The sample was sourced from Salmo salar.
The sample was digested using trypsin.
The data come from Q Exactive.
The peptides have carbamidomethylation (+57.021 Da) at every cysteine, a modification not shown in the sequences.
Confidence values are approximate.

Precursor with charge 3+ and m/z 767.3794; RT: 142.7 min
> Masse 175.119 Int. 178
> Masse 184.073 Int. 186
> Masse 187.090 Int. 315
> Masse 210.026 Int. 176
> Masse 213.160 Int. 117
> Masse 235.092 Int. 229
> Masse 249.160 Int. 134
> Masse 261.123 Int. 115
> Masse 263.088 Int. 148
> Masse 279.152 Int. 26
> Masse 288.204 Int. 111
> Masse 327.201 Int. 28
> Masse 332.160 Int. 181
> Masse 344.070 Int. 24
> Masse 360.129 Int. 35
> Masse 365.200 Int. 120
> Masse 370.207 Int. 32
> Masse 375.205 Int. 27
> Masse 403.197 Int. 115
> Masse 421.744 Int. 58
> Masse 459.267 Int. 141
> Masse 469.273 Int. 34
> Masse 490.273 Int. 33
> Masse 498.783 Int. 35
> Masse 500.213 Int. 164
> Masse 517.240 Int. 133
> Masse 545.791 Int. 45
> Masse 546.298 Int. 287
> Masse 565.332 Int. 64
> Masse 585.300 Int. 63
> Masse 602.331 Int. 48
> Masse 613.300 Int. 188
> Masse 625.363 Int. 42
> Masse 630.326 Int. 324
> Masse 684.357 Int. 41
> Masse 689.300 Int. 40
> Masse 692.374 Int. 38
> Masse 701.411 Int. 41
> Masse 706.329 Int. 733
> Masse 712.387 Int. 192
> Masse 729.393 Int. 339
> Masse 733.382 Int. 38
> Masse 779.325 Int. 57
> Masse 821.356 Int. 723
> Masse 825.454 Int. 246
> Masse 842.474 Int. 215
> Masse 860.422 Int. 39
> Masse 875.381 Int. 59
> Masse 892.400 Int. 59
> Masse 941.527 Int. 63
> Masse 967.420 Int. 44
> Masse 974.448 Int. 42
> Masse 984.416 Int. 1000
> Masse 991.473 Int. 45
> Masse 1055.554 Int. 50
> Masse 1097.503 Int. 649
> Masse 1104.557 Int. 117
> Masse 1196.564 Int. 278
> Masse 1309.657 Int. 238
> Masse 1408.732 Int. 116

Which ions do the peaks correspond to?
- 175.119: y1 +R
- 288.204: y2 +L
- 459.267: y4 +GN
- 546.298: y5 +S
- 706.329: y6 +C
- 821.356: y7 +D
- 984.416: y8 +Y
- 1097.503: y9 +L
- 1196.564: y10 +V
- 1309.657: y11 +L
- 1408.732: y12 +V
- 263.088: b2 +MM
- 779.325: b7
- 892.400: b8 +L
- 991.473: b9 +V
- 1104.557: b10 +L
- 689.300: y6-NH3
- 875.381: b8-NH3
- 974.448: b9-NH3
- 235.092: a2
- 213.160: int LV
- 261.123: int PY
- 327.201: int NLV
- 332.160: int PYA
- 370.207: int AANL
- 403.197: int PYAA
- 517.240: int PYAAN
- 630.326: int PYAANL

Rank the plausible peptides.
MMPYAANLVLVLYDCSGNLR
Est. probability: 99%

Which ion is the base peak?
m/z 984.416 is labelled y8, which refers to the last 8 residues (YDCSGNLR), charge 1+.

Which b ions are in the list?
b2, b7, b8, b9 and b10.

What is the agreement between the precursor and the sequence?
The error is 0.0 ppm, given a calculated m/z of 767.3794.